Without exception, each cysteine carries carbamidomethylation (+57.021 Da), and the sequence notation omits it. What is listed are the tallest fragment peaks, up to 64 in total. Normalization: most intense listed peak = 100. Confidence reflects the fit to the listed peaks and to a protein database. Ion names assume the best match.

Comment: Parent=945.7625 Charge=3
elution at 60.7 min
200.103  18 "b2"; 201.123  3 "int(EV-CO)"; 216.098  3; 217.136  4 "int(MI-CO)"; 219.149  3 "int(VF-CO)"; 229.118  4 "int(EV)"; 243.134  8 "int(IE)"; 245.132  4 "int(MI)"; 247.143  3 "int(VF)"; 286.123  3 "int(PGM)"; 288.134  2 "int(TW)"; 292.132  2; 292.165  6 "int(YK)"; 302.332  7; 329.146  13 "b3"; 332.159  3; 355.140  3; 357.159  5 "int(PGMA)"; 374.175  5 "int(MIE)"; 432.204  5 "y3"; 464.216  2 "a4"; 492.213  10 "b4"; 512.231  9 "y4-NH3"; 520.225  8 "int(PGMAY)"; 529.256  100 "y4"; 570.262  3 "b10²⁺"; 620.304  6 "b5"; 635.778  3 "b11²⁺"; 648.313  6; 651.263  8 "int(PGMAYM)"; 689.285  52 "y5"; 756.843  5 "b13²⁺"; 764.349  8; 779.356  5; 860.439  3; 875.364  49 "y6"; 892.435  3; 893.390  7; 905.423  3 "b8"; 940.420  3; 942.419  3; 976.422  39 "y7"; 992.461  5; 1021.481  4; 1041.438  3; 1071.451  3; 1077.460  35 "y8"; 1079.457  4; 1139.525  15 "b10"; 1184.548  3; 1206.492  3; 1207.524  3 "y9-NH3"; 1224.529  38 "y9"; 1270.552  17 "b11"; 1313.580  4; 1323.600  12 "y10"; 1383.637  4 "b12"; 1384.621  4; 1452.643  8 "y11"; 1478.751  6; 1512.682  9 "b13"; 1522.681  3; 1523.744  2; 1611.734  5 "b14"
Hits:
1) AQEYKPGMAYMIEVFTTWCPPCR 99%
PTMs: only the fixed ones | Molecular formula: C127H187N31O35S4 | Monoisotopic mass: 2834.2689 Da | Intensity explained: 84% | Bonds covered: 16 of 22 | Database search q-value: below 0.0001 | Order not fixed by the main ion series: A1-Q2, P6-M8, A9-Y10, P21-R23

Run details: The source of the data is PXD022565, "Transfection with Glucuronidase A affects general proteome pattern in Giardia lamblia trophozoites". Sample from Giardia duodenalis assemblage B. Sample conditions: strain: WBC6; material: trophozoites; genotype: wild type (untransfected); medium: modified TYI-S-33. Proteins were digested with trypsin. Instrument: Q Exactive HF, HCD.